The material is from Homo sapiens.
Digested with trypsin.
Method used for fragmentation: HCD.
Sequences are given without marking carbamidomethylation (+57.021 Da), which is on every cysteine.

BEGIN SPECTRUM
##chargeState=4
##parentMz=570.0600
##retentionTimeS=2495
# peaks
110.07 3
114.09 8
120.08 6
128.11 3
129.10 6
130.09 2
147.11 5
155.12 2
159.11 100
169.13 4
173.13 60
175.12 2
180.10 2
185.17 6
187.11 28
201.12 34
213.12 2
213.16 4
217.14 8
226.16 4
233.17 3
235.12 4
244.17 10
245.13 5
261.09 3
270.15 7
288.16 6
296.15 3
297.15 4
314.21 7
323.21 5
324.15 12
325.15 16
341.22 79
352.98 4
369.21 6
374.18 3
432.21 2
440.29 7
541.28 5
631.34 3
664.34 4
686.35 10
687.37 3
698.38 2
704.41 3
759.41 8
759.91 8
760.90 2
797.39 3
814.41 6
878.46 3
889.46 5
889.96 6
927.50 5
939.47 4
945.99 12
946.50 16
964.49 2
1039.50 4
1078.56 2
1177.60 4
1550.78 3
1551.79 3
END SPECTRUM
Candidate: SVTVIMEPHKEVLQDMVPPK
Match probability: 0.90
Modified residues: none
Elemental formula: C101H169N25O30S2
Mass error: +8.8 ppm
Matched intensity: 81%
Protein: Transformation/transcription domain-associated protein (TRRAP, Q9Y4A5)
Position in protein: 1274-1293
Organism: Homo sapiens
Observed mass: 2276.211 Da
Residues the ladder does not order: S1-V2, M6-E7, P8-V12, D15-M16
Peaks accounted for: immonium H 110.07, y1-H2O 129.10, y1-NH3 130.09, y1 147.11, a2 159.11, int. VT-CO 173.13, int. VI-CO 185.17, b2 187.11, int. VT 201.12, int. VI 213.16, int. IM-CO 217.14, y2-H2O 226.16, int. PH 235.12, y2 244.17, int. IM 245.13, int. ME 261.09, b3-H2O 270.15, b3 288.16, int. TVI 314.21, y3-H2O 323.21, y3 341.22, b4-H2O 369.21, int. IME 374.18, y4 440.29, y6 686.35, int. PHKEVL 704.41, y13 2+ 759.41, y13 2+ isotope 759.91, y7-NH3 797.39, y7 814.41, y15 2+ 889.46, y15 2+ isotope 889.96, y8 927.50, y16 2+ 945.99, y16 2+ isotope 946.50